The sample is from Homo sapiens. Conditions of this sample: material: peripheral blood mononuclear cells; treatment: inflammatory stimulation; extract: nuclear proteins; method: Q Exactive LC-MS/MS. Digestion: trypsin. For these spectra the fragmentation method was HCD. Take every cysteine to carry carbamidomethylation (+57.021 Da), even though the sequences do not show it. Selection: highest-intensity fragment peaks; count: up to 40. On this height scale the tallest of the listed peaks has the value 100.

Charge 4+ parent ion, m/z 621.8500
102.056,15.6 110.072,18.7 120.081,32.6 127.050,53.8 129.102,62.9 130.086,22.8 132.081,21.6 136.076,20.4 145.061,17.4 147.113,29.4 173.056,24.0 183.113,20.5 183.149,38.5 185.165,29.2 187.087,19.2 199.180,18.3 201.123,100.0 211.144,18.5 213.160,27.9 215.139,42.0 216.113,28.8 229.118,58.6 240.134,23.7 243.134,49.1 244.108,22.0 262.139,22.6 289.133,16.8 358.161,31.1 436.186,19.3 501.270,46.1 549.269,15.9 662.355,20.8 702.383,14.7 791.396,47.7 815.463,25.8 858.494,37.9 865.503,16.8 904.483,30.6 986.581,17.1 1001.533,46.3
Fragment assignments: 147.11 = y1 +K, 262.14 = y2 +D, 858.49 = y8, 986.58 = y9 +K, 702.38 = y12^2 +CKE, 815.46 = y14^2 +LL, 173.06 = b2 +GD, 129.10 = y1-H2O, 130.09 = y1-NH3, 904.48 = b16-NH3^2, 145.06 = a2, 102.06 = immonium E
ID: GDLDLELVLLCKEKPTTALLDK - 90%
Chemical formula: C110H190N26O36S
Precursor mass error: +6.1 ppm
Intensity explained: 26%
Taxon: Homo sapiens
Observed mass: 2483.371 Da
Residues the ladder does not order: G1-D2, L3-V8, C11-E13, P15-L20